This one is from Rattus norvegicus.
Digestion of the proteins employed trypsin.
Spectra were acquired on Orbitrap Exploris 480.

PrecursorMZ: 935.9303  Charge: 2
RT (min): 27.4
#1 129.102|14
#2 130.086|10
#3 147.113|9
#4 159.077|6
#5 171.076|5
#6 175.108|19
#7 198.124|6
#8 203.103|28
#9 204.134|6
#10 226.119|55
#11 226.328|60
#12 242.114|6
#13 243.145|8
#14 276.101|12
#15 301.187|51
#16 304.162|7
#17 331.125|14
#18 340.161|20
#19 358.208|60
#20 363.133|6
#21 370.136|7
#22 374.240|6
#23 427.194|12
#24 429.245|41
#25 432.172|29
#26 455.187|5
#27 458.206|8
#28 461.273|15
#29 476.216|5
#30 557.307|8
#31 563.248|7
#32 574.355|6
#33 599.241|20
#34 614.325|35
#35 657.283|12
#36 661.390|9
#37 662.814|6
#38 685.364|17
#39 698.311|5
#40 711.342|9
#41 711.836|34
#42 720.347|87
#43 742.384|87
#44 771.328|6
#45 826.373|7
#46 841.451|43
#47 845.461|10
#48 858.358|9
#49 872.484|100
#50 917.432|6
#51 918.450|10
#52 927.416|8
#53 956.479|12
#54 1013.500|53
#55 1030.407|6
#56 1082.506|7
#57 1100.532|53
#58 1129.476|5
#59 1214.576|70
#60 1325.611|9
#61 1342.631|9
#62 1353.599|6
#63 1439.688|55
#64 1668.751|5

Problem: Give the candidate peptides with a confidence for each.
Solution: TTGGDPQNSGDVGAGQAGPGK
Estimated confidence: 0.99

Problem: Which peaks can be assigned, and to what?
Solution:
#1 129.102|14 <y1-H2O>
#2 130.086|10 <y1-NH3>
#3 147.113|9 <y1>
#4 159.077|6 <internal TG>
#5 171.076|5 <?>
#6 175.108|19 <a2>
#7 198.124|6 <internal PQ-CO>
#8 203.103|28 <b2>
#9 204.134|6 <y2>
#10 226.119|55 <internal PQ>
#11 226.328|60 <?>
#12 242.114|6 <b3-H2O>
#13 243.145|8 <?>
#14 276.101|12 <?>
#15 301.187|51 <y3>
#16 304.162|7 <?>
#17 331.125|14 <internal TGGD>
#18 340.161|20 <internal PQN>
#19 358.208|60 <y4>
#20 363.133|6 <?>
#21 370.136|7 <?>
#22 374.240|6 <?>
#23 427.194|12 <internal PQNS>
#24 429.245|41 <y5>
#25 432.172|29 <b5>
#26 455.187|5 <internal DPQN>
#27 458.206|8 <?>
#28 461.273|15 <?>
#29 476.216|5 <?>
#30 557.307|8 <y6>
#31 563.248|7 <?>
#32 574.355|6 <?>
#33 599.241|20 <internal PQNSGD>
#34 614.325|35 <y7>
#35 657.283|12 <b7>
#36 661.390|9 <?>
#37 662.814|6 <y15-H2O^2+>
#38 685.364|17 <y8>
#39 698.311|5 <?>
#40 711.342|9 <y16-H2O^2+>
#41 711.836|34 <y16-NH3^2+>
#42 720.347|87 <y16^2+>
#43 742.384|87 <y9>
#44 771.328|6 <b8>
#45 826.373|7 <y19-NH3^2+>
#46 841.451|43 <y10>
#47 845.461|10 <?>
#48 858.358|9 <b9>
#49 872.484|100 <?>
#50 917.432|6 <?>
#51 918.450|10 <?>
#52 927.416|8 <precursor-NH3^2+>
#53 956.479|12 <y11>
#54 1013.500|53 <y12>
#55 1030.407|6 <b11>
#56 1082.506|7 <?>
#57 1100.532|53 <y13>
#58 1129.476|5 <b12>
#59 1214.576|70 <y14>
#60 1325.611|9 <y15-NH3>
#61 1342.631|9 <y15>
#62 1353.599|6 <?>
#63 1439.688|55 <y16>
#64 1668.751|5 <y19>

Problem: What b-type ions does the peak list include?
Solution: b2, b5, b7, b8, b9, b11 and b12.

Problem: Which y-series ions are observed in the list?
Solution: y1, y2, y3, y4, y5, y6, y7, y8, y9, y10, y11, y12, y13, y14, y15, y16 and y19.

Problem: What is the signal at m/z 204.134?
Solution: Peak at m/z 204.134, assigned y2: the last 2 residues (GK), charge 1+.

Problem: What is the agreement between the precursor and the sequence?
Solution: Compared with the calculated m/z (935.9299), the error amounts to +0.4 ppm.